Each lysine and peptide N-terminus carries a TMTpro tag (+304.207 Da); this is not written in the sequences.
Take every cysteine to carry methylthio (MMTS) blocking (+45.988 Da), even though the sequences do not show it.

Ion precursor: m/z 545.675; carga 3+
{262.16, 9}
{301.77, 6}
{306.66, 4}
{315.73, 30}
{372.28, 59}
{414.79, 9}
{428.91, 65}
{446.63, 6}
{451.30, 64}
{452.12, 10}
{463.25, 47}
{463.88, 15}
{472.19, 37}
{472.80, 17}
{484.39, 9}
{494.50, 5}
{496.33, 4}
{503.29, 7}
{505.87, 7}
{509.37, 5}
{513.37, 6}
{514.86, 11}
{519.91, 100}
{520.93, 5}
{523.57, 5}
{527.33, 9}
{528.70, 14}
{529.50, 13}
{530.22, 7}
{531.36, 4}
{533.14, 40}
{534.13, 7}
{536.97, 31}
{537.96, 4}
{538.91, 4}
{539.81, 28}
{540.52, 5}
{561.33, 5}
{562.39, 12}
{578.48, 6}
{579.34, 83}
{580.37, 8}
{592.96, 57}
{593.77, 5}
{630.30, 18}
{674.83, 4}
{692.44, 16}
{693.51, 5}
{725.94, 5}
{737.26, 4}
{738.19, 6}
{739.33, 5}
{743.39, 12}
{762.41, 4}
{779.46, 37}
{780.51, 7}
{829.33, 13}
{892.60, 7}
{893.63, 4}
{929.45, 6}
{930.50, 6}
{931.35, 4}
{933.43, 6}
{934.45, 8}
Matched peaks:
  451.30 y1 +K
  579.34 y2 +Q
  692.44 y3 +L
  779.46 y4 +S
  892.60 y5 +L
  503.29 y6(2+) +I
  630.30 b3 +TSH
  315.73 b3(2+)
  743.39 b4 +I
  372.28 b4(2+)
  428.91 b5(2+) +L
  472.19 b6(2+) +S
  528.70 b7(2+) +L
  592.96 b8(2+) +Q
  561.33 y2-H2O
  562.39 y2-NH3
  463.25 b6-H2O(2+)
  519.91 b7-H2O(2+)
  539.81 p-H2O(3+)
  452.12 y1 isotope
  580.37 y2 isotope
  693.51 y3 isotope
  780.51 y4 isotope
  893.63 y5 isotope
Top candidate: TSHILSLQK
Match confidence: secure, 99%
Also possible: none found
Chemical formula: C61[13C]14H129N15[15N]4O20 | Monoisotopic mass: 1634.0012 Da | Bonds covered: 6 of 8 | Protein match: Golgin subfamily B member 1 (GOLGB1, Q14789) | Position in protein: 378-386 | Measured neutral mass: 1634.003 Da

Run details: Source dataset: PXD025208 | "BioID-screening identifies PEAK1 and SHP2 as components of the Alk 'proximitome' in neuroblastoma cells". The origin of the sample is Homo sapiens. Sample conditions: strain: neuroblastoma cell line expressing inducible ALK-BirA*; material: cells; extract: streptavidin pull-down of biotinylated proteins. Cleavage enzyme: trypsin. Peptides were fragmented with CID and the spectra were recorded on Orbitrap Fusion Lumos. MS2 resolution: low (0.5 m/z tolerance).